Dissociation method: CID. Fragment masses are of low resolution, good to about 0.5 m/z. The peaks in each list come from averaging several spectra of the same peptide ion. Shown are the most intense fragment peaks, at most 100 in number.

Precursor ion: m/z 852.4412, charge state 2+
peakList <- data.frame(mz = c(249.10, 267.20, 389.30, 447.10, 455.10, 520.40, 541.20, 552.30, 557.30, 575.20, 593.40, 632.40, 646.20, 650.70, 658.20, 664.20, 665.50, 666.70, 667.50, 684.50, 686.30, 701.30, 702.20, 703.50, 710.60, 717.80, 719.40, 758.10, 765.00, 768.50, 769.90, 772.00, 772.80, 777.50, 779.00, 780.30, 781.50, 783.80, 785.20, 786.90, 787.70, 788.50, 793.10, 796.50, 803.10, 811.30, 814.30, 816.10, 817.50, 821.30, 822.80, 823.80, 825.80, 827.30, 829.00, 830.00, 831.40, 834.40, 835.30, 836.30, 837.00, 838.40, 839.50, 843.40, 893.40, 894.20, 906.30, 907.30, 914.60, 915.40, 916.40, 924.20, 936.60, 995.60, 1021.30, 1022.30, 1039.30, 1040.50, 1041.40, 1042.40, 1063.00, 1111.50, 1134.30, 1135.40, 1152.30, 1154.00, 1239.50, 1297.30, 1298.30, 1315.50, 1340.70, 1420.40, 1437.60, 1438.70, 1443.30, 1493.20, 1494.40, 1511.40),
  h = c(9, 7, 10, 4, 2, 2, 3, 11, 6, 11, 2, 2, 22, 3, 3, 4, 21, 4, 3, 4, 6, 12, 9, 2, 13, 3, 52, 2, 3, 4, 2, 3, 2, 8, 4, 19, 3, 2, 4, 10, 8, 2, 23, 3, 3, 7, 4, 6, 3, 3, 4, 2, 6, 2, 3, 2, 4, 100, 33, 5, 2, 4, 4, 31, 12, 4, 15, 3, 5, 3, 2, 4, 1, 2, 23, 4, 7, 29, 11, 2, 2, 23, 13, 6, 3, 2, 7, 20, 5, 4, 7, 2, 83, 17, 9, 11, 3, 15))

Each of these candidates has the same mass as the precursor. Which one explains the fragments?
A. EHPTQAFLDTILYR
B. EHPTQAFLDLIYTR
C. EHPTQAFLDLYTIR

The answer is C, EHPTQAFLDLYTIR.

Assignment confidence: 99%
Fragment ions:
249.10 → b2-H2O
389.30 → y3
447.10 → b4-H2O
552.30 → y4
575.20 → b5-H2O
646.20 → b6-H2O
664.20 → b6
665.50 → y5
719.40 → y12 2+
780.30 → y6
811.30 → b7
843.40 → p-H2O 2+
893.40 → y7
906.30 → b8-H2O
1021.30 → b9-H2O
1039.30 → b9
1040.50 → y8
1041.40 → y8 isotope
1111.50 → y9
1239.50 → y10
1315.50 → b11
1340.70 → y11
1437.60 → y12
1438.70 → y12 isotope